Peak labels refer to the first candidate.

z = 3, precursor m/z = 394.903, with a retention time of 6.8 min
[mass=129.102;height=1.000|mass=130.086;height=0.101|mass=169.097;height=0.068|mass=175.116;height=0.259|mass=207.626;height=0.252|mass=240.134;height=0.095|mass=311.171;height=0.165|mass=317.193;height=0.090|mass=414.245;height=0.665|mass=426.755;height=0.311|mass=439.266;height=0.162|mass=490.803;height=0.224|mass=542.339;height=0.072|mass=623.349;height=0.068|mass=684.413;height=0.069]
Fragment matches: {"y(1) +R": 175.116, "y(3) +AA": 317.193, "y(4) +P": 414.245, "y(4)++": 207.626, "y(5) +K": 542.339, "y(7) +AA": 684.413, "y(9)++ +PA": 426.755, "y(10)++ +K": 490.803, "b(7)-H2O": 623.349, "internal-PA": 169.097, "internal-PAA": 240.134, "internal-PAAA": 311.171, "internal-PAAAK": 439.266}
Proposed peptides:
1. TTKPAAAKPAAR, probability 99%
Mods: none; Molecular formula: C51H91N17O15; Calculated mass: 1181.6881 Da; Bonds covered: 7 of 11; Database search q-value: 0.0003; Measured neutral mass: 1181.687 Da

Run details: Sample details: material: biological traces on historical clothing; extract: SDS-PAGE single band, trypsin digest. Enzymatic digestion was performed using trypsin. Source instrument: Orbitrap Astral.